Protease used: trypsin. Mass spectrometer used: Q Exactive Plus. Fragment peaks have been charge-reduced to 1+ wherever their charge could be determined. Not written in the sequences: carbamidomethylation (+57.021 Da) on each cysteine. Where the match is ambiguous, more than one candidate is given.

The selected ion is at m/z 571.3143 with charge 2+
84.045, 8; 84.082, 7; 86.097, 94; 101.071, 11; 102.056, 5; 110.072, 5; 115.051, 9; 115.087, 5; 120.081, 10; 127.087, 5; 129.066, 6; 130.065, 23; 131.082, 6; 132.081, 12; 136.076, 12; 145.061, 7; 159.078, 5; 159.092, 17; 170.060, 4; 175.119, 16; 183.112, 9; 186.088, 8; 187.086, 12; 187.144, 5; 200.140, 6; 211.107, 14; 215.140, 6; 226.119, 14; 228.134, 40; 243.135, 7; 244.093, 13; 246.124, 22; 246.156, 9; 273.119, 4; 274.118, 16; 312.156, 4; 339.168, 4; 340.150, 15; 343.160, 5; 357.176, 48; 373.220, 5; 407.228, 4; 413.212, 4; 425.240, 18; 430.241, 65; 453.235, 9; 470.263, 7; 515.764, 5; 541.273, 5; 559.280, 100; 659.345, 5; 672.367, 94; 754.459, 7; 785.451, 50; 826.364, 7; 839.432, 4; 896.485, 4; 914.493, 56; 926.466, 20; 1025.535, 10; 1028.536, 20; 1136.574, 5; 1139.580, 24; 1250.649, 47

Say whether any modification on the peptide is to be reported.
No, nothing to report.

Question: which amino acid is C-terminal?
Residue: arginine (R).

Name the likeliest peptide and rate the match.
LNELLEGPTR
Match probability: 99%

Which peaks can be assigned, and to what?
559.280: y5, 672.367: y6, 86.097: immonium L/I, 430.241: y4, 914.493: y8, 785.451: y7, 357.176: b3, 228.134: b2, 1028.536: y9, 175.119: y1, 340.150: b3-NH3, 211.107: b2-NH3, 244.093: internal NE, 453.235: b4-NH3, 84.045: immonium E-H2O, 470.263: b4, 243.135: internal EL, 200.140: a2, 215.140: internal EL-CO, 541.273: y5-H2O, 373.220: y3, 102.056: immonium E, 339.168: b3-H2O, 896.485: y8-H2O, 413.212: y4-NH3

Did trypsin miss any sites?
Count: 0.

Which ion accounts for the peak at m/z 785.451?
You are looking at y7 at m/z 785.451, which corresponds to the last 7 residues (LLEGPTR), charge 1+.

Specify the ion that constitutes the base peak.
You are looking at y5 at m/z 559.280, which corresponds to the last 5 residues (EGPTR), charge 1+.

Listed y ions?
y1, y3, y4, y5, y6, y7, y8 and y9.